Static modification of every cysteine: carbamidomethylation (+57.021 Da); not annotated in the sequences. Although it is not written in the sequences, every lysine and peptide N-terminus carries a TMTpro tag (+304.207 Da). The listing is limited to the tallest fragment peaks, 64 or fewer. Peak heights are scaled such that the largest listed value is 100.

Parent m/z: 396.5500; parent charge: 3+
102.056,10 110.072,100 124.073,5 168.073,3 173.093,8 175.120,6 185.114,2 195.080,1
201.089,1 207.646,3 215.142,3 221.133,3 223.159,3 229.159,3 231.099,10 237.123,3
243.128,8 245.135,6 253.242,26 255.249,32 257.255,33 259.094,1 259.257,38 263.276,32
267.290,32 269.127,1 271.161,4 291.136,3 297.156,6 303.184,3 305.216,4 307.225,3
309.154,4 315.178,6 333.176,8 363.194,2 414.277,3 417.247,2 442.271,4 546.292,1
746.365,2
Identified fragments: 175.120 (y(1) +R), 417.247 (y(3) +LE), 546.292 (y(4) +E), 746.365 (y(6) +AE), 442.271 (b(1) +H), 414.277 (a(1)), 102.056 (immonium E), 110.072 (immonium H), 305.216 (intact tag)
Peptide candidates:
1. HAEELER (95%)
Modified residues: only the fixed ones | Precursor error: +1.2 ppm | Matched intensity: 31% | Cleavages seen: 4 of 6 | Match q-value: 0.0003 | Precursor neutral mass: 1186.628 Da

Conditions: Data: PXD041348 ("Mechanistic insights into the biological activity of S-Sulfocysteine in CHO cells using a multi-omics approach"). The sample under study is from Cricetulus griseus. Recorded for this sample: run type: fraction series; strain: CHO-K1 GS; material: cells; extract: tryptic peptides, high pH reversed-phase fraction; fraction: fraction 1. Proteins were subjected to digestion with trypsin. These spectra were measured on timsTOF Pro.